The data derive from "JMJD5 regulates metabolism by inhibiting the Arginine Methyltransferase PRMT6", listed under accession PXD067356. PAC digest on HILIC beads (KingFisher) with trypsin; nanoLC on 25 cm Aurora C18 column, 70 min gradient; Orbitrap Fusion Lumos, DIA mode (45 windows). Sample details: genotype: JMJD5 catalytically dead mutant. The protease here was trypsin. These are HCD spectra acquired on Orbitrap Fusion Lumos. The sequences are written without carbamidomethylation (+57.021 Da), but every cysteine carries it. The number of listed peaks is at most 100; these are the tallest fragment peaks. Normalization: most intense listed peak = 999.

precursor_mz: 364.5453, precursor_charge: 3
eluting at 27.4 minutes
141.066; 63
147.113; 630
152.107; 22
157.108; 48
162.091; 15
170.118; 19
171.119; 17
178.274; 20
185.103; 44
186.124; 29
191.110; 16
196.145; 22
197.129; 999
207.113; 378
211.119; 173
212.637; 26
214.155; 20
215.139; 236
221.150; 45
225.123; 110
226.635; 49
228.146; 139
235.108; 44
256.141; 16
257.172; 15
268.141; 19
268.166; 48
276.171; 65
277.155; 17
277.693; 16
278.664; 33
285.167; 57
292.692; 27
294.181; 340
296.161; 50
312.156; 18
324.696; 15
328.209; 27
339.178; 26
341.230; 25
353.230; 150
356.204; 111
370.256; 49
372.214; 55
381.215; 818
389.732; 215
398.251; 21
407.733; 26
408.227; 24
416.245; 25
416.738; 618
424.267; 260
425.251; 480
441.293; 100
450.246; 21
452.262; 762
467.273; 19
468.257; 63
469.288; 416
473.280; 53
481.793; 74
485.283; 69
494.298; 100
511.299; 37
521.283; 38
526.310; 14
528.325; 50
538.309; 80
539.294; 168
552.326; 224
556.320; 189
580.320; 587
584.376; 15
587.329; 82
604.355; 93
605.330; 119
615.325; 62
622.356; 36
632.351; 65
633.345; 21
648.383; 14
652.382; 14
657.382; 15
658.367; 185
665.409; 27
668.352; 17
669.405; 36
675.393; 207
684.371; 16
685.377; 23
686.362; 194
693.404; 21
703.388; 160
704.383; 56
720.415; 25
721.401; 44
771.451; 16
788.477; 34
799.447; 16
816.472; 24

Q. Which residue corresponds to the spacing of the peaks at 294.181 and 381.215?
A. They sit 87.034 apart, and that matches serine (S) (residue mass 87.032).

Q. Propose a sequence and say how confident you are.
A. ELARQISFK [confident]

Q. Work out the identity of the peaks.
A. 147.11 [y1] | 191.11 [y3(2+)] | 207.11 [internal-SF-CO] | 215.14 [a2] | 225.12 [b2-H2O] | 226.64 [b4-H2O(2+)] | 228.15 [internal-AR] | 235.11 [internal-SF] | 257.17 [internal-RQ-CO] | 276.17 [y2-H2O] | 277.16 [y2-NH3] | 285.17 [internal-RQ] | 294.18 [y2] | 296.16 [b3-H2O] | 341.23 [internal-LAR] | 356.20 [internal-ARQ] | 381.22 [y3] | 389.73 [y6(2+)] | 398.25 [internal-RQI] | 416.25 [y7-H2O(2+)] | 416.74 [y7-NH3(2+)] | 425.25 [y7(2+)] | 452.26 [b4-H2O] | 469.29 [internal-LARQ] | 473.28 [y8-NH3(2+)] | 481.79 [y8(2+)] | 485.28 [internal-RQIS] | 494.30 [y4] | 580.32 [b5-H2O] | 605.33 [y5-NH3] | 622.36 [y5] | 693.40 [b6-H2O]

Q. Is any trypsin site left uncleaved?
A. Yes; the enzyme missed 1, after R4.

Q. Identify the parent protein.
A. Ubiquitin-conjugating enzyme E2 J1 (UBE2J1, Q9Y385, Homo sapiens), residues 178 to 186; number of other genes with the same peptide: 1.

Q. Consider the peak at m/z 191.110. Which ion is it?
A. At m/z 191.110: y3(2+), corresponding to the last 3 residues (SFK), charge 2+.